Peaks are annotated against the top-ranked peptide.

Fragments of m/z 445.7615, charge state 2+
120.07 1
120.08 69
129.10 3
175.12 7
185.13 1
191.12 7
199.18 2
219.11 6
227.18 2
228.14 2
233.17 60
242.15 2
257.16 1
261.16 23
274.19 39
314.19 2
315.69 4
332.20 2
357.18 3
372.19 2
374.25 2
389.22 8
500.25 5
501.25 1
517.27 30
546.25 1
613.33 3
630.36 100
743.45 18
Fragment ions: y1 +R (175.12); y2 +V (274.19); y3 +D (389.22); y4 +Q (517.27); y5 +L (630.36); y5^2+ (315.69); y6 +L (743.45); b2 +FL (261.16); y2-NH3 (257.16); y3-NH3 (372.19); y4-NH3 (500.25); y5-NH3 (613.33); a2 (233.17); internal-LL-CO (199.18); internal-LL (227.18); internal-LQ (242.15); internal-LQD (357.18); imm F (120.08)
Interpretation: FLLQDVR
Assignment confidence: 99%
Elemental formula: C41H67N11O11
Theoretical neutral mass: 889.5022 Da
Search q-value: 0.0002
Protein: Methyltransferase domain-containing protein (C3Y92_19475, A0A4P6HPR7)

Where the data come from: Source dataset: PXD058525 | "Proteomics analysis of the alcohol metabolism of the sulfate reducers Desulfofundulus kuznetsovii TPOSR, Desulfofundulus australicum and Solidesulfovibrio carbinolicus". Sample details: material: cells; genotype: wild type; treatment: electron donor: ethanol; dose: 20 mM; medium: sulfate basal medium with cobalt and vitamin B12; time: mid-exponential phase. Cleaved with trypsin. Recorded with HCD fragmentation (instrument: Orbitrap Exploris 480).